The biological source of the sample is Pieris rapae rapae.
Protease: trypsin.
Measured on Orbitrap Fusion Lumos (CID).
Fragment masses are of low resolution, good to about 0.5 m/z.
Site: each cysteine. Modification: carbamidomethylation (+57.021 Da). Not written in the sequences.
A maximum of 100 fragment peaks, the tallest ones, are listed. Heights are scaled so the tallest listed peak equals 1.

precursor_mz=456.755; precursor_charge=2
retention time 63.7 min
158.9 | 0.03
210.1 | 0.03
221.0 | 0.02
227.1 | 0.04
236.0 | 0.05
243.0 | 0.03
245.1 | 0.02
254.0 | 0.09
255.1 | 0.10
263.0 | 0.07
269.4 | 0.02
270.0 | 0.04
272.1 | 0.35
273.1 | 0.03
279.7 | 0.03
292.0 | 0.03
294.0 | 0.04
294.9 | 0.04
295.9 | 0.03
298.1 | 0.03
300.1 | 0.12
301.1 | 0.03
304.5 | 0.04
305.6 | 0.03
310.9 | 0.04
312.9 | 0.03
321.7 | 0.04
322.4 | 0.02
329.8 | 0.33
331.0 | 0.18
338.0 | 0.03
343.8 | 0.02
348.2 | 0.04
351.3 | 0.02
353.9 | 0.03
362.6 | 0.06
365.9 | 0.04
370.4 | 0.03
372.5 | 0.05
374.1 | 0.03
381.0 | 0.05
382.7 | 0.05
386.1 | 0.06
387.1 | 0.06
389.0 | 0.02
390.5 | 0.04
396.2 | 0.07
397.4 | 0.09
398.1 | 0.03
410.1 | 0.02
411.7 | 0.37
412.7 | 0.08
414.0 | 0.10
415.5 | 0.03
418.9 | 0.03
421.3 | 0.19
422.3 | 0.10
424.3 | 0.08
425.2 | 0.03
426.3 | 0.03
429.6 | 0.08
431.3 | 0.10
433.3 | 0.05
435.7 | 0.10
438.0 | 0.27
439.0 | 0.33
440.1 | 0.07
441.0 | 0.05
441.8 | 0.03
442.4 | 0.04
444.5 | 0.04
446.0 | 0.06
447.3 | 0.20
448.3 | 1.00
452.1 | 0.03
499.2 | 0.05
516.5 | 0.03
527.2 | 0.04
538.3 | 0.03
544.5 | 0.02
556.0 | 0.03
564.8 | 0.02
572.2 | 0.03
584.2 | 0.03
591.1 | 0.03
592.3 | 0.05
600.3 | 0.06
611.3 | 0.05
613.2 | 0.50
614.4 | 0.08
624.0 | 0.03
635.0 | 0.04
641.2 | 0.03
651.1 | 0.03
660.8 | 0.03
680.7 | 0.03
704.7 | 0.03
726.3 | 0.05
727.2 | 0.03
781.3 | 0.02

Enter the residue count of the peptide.
7 residues long.

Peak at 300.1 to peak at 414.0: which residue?
The separation is 113.9, consistent with asparagine (N) at residue mass 114.0.

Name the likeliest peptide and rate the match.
{"WLNLNPR": 0.85, "something else": 0.15}

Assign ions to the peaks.
254.0 is y2-H2O, 255.1 is y2-NH3, 272.1 is y2 or a2, 300.1 is b2, 396.2 is b3-H2O, 414.0 is b3, 527.2 is b4, 613.2 is y5, 614.4 is y5 iso1, 641.2 is b5, 726.3 is y6, 727.2 is y6 iso1

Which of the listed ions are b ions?
b2, b3, b4 and b5.

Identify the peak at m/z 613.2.
The annotation at m/z 613.2 is y5, which stands for the last 5 residues (NLNPR), charge 1+.

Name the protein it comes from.
Uncharacterized protein (PIBRA_LOCUS9406, A0A9P0TKB2, Pieris brassicae), residues 87 to 93; the same sequence is also encoded elsewhere (other genes: 1).

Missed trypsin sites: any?
None were missed.